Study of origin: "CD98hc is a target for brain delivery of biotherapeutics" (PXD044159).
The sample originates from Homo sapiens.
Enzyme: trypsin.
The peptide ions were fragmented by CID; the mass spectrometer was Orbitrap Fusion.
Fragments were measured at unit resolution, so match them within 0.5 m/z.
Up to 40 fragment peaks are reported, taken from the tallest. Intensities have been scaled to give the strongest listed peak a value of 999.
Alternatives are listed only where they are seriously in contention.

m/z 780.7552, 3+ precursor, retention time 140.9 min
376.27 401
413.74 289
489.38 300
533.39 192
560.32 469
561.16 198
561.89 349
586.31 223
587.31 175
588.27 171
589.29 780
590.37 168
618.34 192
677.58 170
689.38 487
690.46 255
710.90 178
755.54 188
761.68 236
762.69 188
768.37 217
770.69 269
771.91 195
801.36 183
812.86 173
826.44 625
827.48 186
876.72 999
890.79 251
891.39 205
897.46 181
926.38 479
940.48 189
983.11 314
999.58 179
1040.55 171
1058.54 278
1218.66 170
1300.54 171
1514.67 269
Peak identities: y1 = 376.27, y5^2 = 413.74, y2 = 489.38, y3 = 560.32, y3+i = 561.16, b8^2 = 586.31, b3 = 589.29, b3+i = 590.37, y4 = 689.38, y4+i = 690.46, y11^2 = 770.69, b5 = 801.36, y5 = 826.44, y5+i = 827.48, y13^2 = 876.72, b13^2 = 890.79, b14^2 = 926.38, b15^2 = 983.11, y15^2 = 999.58, y7 = 1040.55, b7 = 1058.54, b9 = 1300.54, b11 = 1514.67
Best candidate: [TMT6plex]-IMDPDEQLETLHEALK[TMT6plex]
How sure: confident
Modifications: a TMT 6/10/11-plex tag on the N-terminus and a TMT 6/10/11-plex tag on K16
Formula: C97[13C]8H172N22[15N]2O33S
Precursor error: -0.5 ppm
Explained intensity: 70%
Source protein: N-chimaerin (CHN1, P15882)
Position in protein: 369-384
Taxon: Homo sapiens
Precursor neutral mass: 2339.244 Da
Order not shown by the fragments: M2-D3, P4-D5, E6-Q7, T10-L11